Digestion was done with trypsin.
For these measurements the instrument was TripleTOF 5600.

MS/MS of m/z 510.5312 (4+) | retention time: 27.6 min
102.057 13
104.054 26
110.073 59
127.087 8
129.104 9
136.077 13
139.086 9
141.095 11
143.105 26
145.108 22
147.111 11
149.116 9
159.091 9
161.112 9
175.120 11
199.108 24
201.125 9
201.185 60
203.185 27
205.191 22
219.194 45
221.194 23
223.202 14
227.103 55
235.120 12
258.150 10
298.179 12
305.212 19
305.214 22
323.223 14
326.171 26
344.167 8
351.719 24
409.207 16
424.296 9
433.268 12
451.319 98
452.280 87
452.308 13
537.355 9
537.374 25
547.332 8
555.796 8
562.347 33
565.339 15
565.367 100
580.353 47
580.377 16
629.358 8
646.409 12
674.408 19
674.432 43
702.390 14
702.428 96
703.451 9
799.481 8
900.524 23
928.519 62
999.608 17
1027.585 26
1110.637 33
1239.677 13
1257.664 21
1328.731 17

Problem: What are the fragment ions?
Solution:
| m/z | ion |
|---|---|
| 451.319 | y1 +K(itraq8) |
| 580.353 | y2 +E |
| 452.280 | b1 +(itraq8)-F |
| 565.367 | b2 +L |
| 702.428 | b3 +H |
| 351.719 | b3 2+ |
| 799.481 | b4 +P |
| 928.519 | b5 +E |
| 1027.585 | b6 +V |
| 1257.664 | b8 +TE |
| 1328.731 | b9 +A |
| 562.347 | y2-H2O |
| 1110.637 | b7-H2O |
| 1239.677 | b8-H2O |
| 537.374 | a2 |
| 674.432 | a3 |
| 900.524 | a5 |
| 199.108 | PE-CO internal |
| 201.125 | VT internal |
| 227.103 | PE internal |
| 235.120 | HP internal |
| 326.171 | PEV internal |
| 104.054 | Imm-M |
| 110.073 | Imm-H |
| 305.212 | tag ion |

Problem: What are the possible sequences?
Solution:
1) (itraq8)-FLHPEVTEAMEK(itraq8), 99%

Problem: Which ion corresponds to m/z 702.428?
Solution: m/z 702.428 is assigned as b3, that is, the first 3 residues (FLH), charge 1+.

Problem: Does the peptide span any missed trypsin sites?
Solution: None present.